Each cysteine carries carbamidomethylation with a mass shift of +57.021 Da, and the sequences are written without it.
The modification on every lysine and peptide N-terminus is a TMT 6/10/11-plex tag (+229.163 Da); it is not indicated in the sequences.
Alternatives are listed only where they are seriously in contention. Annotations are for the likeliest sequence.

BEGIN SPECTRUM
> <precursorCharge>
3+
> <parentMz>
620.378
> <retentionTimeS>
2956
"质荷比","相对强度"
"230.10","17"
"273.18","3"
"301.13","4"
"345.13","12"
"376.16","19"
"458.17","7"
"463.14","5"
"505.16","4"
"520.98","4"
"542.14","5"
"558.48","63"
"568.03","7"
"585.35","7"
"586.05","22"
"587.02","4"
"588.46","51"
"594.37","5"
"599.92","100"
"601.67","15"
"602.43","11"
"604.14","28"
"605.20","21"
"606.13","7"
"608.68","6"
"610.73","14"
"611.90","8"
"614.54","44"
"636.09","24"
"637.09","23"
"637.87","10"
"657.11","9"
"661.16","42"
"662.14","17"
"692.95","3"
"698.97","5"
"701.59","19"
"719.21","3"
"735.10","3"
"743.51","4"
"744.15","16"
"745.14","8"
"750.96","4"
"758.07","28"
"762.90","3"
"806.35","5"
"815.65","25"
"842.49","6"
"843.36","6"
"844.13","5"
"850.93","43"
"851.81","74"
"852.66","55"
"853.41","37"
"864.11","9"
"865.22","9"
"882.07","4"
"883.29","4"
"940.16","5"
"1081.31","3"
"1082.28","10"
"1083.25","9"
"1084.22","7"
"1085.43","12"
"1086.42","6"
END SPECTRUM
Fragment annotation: b1 345.13 | y1 376.16 | b2 458.17 | y2 463.14 | y6²⁺ 558.48 | b3-H2O 568.03 | b3 586.05 | b3 13C 587.02 | b7²⁺ 599.92 | y7²⁺ 601.67 | precursor-H2O³⁺ 614.54 | b4 657.11 | y4 661.16 | y4 13C 662.14 | b9²⁺ 698.97 | y9²⁺ 701.59 | b5 744.15 | b5 13C 745.14 | y10²⁺ 758.07
First choice: DLQASPKPTSK
Confidence in the match: 0.99
PTMs: only the fixed ones
Molecular formula: C74[13C]12H146N17[15N]3O24
Monoisotopic mass: 1858.1132 Da
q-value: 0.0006
Measured neutral mass: 1858.112 Da

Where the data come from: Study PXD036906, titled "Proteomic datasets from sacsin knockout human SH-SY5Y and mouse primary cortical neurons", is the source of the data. Species sampled: Mus musculus. The digestion used trypsin. Acquired with CID fragmentation. The fragment scans are low resolution (about ±0.5 m/z).